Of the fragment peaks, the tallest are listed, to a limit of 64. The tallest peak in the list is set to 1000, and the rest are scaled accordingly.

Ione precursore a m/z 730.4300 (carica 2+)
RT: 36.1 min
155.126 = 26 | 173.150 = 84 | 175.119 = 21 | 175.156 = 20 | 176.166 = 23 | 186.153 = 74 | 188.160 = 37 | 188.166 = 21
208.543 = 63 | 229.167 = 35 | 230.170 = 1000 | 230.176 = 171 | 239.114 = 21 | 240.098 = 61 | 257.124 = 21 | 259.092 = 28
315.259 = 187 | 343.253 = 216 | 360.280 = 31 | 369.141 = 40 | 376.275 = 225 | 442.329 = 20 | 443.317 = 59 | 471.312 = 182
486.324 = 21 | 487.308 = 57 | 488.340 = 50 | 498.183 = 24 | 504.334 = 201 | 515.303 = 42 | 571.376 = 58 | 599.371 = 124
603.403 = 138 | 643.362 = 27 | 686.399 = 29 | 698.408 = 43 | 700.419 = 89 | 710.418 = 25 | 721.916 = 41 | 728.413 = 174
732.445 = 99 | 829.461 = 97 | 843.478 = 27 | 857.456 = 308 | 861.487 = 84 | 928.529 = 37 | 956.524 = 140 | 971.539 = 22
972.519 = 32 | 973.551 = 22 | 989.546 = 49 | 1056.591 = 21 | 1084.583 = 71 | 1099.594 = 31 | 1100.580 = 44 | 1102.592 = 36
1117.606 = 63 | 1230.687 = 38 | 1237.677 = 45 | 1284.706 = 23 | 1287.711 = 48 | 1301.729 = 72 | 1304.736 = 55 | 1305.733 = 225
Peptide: (tmt)-LQQEEVQK(tmt) (99%)
Modified residues: a TMT 6/10/11-plex tag on the N-terminus and a TMT 6/10/11-plex tag on K8
Molecular formula: C58[13C]8H112N14[15N]2O20
Precursor error: +0.5 ppm
Share of listed intensity explained: 72%
Backbone bonds with an ion: 7 of 7
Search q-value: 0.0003
Source protein: Kinectin (KTN1, Q86UP2)
Position in protein: 469-476
Species: Homo sapiens
Measured neutral mass: 1458.845 Da
Ion assignments:
230.170,tag ion
257.124,internal QQ
259.092,internal EE
315.259,a1
343.253,b1
376.275,y1
443.317,a2
471.312,b2
486.324,y2-H2O
487.308,y2-NH3
504.334,y2
571.376,a3
599.371,b3
603.403,y3
700.419,a4
721.916,precursor-NH3++
728.413,b4
732.445,y4
829.461,a5
843.478,y5-H2O
857.456,b5
861.487,y5
928.529,a6
956.524,b6
971.539,y6-H2O
972.519,y6-NH3
989.546,y6
1056.591,a7
1084.583,b7
1099.594,y7-H2O
1100.580,y7-NH3
1117.606,y7

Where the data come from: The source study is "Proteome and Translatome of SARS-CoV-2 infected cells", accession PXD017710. The biological material was derived from Homo sapiens. Sample conditions: run type: fraction series; material: cells; fraction: 3. Peptides were produced with trypsin as the protease. The instrument was Q Exactive HF, and the fragmentation method was HCD.